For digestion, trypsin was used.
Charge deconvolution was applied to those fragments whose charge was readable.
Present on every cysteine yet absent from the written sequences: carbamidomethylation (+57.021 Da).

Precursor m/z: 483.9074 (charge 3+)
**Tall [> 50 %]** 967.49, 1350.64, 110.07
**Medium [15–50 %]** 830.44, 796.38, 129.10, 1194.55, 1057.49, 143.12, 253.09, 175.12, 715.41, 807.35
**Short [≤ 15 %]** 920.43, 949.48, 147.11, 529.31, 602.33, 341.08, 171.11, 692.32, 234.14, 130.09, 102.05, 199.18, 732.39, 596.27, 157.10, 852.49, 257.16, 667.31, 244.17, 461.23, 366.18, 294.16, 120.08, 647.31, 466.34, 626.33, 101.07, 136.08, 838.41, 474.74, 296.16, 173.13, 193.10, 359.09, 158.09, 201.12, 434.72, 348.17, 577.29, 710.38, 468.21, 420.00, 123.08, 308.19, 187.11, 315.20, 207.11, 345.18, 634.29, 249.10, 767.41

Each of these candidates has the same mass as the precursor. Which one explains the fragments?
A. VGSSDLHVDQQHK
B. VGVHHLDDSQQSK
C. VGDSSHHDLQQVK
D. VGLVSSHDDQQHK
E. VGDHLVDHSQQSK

VGVHHLDDSQQSK, option B. Matches (b and y ions) = 4 for A, 11 for B, 5 for C, 4 for D and 6 for E.

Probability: 99%
Explained peaks: 101.07 = immonium Q, 110.07 = immonium H, 129.10 = a2, 130.09 = y1-NH3, 147.11 = y1, 157.10 = b2, 234.14 = y2, 294.16 = int. GVH, 345.18 = y3-NH3, 366.18 = int. HLD, 577.29 = y5, 647.31 = y11++, 667.31 = y12-NH3++, 692.32 = y6, 807.35 = y7, 920.43 = y8, 1057.49 = y9, 1194.55 = y10, 1350.64 = y12